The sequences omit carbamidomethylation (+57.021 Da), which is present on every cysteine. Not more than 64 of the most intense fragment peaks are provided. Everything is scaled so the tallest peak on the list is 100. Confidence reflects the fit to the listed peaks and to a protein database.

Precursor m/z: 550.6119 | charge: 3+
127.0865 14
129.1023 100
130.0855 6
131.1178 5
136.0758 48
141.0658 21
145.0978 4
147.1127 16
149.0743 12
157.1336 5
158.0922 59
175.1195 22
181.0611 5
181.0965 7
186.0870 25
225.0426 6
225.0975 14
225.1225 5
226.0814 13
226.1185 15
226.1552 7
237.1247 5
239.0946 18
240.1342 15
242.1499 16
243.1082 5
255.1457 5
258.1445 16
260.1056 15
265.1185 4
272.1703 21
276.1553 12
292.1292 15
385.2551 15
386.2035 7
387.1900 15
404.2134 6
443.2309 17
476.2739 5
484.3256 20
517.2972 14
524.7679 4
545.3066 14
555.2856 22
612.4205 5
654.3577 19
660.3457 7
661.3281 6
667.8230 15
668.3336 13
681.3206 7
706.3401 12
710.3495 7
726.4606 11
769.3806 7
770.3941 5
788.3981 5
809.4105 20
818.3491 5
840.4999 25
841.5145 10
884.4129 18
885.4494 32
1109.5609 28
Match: NAIQNPKDDHLQEK - 99%
Modifications: none; Error: -1.8 ppm; Matched intensity: 40%; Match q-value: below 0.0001; Protein match: CYRIA/CYRIB Rac1 binding domain-containing protein (DPMN_083434, A0A9D3Y9B9); Protein positions: 67-80
Interpreted peaks: 129.10 y1-H2O, 158.09 a2, 1109.56 y9, 186.09 b2, 555.29 y9^2, 654.36 y5, 884.41 y7, 147.11 y1, 258.14 y2-H2O, 667.82 y11-NH3^2, 387.19 y3-NH3, 517.30 y4, 276.16 y2, 386.20 y3-H2O, 769.38 y6, 404.21 y3, 130.09 y1-NH3

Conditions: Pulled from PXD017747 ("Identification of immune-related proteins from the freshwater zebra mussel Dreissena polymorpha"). The sample was obtained from Dreissena polymorpha. Cleavage enzyme: trypsin. Instrument: Q Exactive HF.